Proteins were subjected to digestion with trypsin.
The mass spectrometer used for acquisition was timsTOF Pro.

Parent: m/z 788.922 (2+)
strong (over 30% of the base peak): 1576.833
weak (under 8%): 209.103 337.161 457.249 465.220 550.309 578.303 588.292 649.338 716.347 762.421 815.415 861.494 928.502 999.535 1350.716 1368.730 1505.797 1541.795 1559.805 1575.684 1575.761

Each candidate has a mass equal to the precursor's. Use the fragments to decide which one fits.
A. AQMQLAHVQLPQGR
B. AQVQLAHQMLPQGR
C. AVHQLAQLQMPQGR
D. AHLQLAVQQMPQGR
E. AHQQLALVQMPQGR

E
Ion matches (b and y): 2 for A, 2 for B, 5 for C, 7 for D and 15 for E.

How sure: high, 99%
Annotated peaks: 457.25 y4+ | 588.29 y5+ | 716.35 y6+ | 815.42 y7+ | 928.50 y8+ | 999.54 y9+ | 1368.73 y12+ | 1505.80 y13+ | 209.10 b2+ | 337.16 b3+ | 465.22 b4+ | 578.30 b5+ | 649.34 b6+ | 762.42 b7+ | 861.49 b8+ | 550.31 a5+ | 1576.83 precursor+